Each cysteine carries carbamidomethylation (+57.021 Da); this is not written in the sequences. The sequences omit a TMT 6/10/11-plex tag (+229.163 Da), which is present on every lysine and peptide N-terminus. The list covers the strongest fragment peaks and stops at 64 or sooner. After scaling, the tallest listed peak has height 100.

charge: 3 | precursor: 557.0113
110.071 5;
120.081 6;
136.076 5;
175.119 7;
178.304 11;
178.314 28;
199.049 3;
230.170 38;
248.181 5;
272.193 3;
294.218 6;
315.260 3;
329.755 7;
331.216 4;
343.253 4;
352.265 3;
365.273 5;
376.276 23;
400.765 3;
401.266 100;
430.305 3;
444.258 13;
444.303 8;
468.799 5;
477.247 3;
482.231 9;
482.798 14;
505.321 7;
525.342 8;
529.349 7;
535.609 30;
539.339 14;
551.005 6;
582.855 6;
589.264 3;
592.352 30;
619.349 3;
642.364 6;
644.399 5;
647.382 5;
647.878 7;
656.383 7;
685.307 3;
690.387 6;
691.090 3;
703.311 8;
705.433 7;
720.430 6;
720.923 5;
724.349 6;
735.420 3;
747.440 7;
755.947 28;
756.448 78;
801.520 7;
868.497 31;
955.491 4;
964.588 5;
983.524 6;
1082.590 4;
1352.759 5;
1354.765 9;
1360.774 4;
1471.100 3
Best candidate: KVDYLSEK
ID confidence: fair, 65%
Other candidates: KVDYISEK (speculative, 35%)
Matched peaks for the first candidate: 401.266 b3++ | 230.170 intact tag | 868.497 y5 | 592.352 y3 | 376.276 y1 | 539.339 b5++ | 482.798 b4++ | 801.520 b3 | 647.878 b7++ isotope | 705.433 y4 | 505.321 y2 | 582.855 b6++ | 983.524 y6 | 294.218 b1++ | 551.005 precursor-H2O+++ | 964.588 b4 | 136.076 immonium Y | 647.382 b7++ | 1082.590 y7

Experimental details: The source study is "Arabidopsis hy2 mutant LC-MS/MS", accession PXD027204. The sample is from Arabidopsis thaliana. The sample: strain: Col-4; material: seedlings; genotype: wild type; medium: half-strength Murashige and Skoog, 1% sucrose, agar; fraction: 5. Enzyme used for proteolysis: trypsin. Spectra were recorded on Orbitrap Fusion Lumos using HCD fragmentation.